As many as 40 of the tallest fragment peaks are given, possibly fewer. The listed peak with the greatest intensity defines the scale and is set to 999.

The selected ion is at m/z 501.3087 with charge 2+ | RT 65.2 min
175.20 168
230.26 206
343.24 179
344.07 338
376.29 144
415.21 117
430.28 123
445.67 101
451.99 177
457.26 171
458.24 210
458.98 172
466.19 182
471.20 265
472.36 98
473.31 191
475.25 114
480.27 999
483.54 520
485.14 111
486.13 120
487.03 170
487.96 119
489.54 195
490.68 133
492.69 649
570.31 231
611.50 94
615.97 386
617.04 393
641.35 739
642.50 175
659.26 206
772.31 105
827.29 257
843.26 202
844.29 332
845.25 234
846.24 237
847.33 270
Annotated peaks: 175.20: y1 +R, 458.24: y4 +LGI, 473.31: b2 +[TMT6plex]-GW, 827.29: b6, 492.69: prec-H2O++
Candidate: [TMT6plex]-GWALGIR
Probability: 0.55
Alternative assignments: other, probability 0.45

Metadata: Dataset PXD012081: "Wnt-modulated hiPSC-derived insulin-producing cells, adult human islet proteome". Organism(s): Homo sapiens. Conditions of this sample: run type: fraction series; material: hiPSC-derived pancreatic endocrine cells and adult pancreatic islets (mixed in TMT pool); extract: basic pH reversed-phase peptide fraction. The protease here was trypsin. Instrument: Orbitrap Fusion (fragmentation by CID). MS2 resolution: low (0.5 m/z tolerance).